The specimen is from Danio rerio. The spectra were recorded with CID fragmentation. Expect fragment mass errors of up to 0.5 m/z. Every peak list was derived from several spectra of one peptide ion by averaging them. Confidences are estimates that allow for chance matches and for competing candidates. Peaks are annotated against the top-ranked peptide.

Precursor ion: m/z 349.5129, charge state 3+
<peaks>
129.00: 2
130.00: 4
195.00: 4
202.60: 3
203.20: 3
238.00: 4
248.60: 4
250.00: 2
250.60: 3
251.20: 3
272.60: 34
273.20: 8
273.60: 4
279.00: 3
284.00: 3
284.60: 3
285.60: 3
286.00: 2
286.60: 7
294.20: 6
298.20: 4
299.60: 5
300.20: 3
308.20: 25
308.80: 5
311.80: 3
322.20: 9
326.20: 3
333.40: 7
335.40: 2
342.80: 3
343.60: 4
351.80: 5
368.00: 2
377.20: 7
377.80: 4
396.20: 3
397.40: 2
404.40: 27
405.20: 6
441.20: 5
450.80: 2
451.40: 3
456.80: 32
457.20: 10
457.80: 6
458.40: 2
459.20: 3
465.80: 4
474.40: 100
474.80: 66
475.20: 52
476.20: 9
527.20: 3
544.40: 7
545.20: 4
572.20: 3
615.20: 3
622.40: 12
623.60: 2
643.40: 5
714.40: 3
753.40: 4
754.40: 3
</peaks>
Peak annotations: 404.40 is y3 | 622.40 is y5 | 753.40 is y6 | 474.40 is y8(2+) | 294.20 is b3 | 643.40 is b6 | 322.20 is b6(2+) | 714.40 is b7 | 405.20 is y3+i | 623.60 is y5+i
Candidate: VGHMFAAWK
Assignment confidence: very strong
Chemical formula: C50H71N13O10S
Order not fixed by the main ion series: G2-H3, F5-A6, W8-K9